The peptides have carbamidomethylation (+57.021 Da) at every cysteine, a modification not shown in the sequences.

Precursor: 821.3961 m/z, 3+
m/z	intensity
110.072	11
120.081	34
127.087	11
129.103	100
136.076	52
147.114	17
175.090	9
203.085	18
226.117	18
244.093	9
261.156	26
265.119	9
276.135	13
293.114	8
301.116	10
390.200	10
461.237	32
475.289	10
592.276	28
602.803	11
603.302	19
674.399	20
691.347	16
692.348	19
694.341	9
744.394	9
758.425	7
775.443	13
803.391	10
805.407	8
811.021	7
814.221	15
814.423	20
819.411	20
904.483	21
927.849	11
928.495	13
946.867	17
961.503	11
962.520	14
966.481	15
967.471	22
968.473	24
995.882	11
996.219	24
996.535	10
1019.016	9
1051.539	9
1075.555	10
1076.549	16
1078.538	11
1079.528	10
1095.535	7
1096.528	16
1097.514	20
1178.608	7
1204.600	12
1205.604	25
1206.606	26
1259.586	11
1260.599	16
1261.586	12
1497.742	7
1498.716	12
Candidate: FRVTGLTEGNEYEFQVMAENK - 99%
Theoretical neutral mass: 2461.1584 Da
Error: +3.3 ppm
Share of listed intensity explained: 44%
Bond coverage: 14 of 20
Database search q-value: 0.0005
Source protein: Titin (TTN, A0ABM5EUM0)
Organism: Pogona vitticeps
Order not fixed by the main ion series: F1-L6, Y12-E13
Fragment matches:
immonium F 120.08
y1-H2O 129.10
immonium Y 136.08
y1 147.11
y2 261.16
int EGN 301.12
y3 390.20
y4 461.24
y5 592.28
b11(2+) 602.80
b6 674.40
y6 691.35
b7-NH3 758.43
b7 775.44
y7 819.41
b8 904.48
b9 961.50
y8 966.48
b10 1075.56
b11 1204.60

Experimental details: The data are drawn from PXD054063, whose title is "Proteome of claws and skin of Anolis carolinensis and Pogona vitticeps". Species listed for the study: Anolis carolinensis and Pogona vitticeps. The sample: material: back skin. The digesting enzyme was trypsin. Setup: Orbitrap Exploris 480, HCD.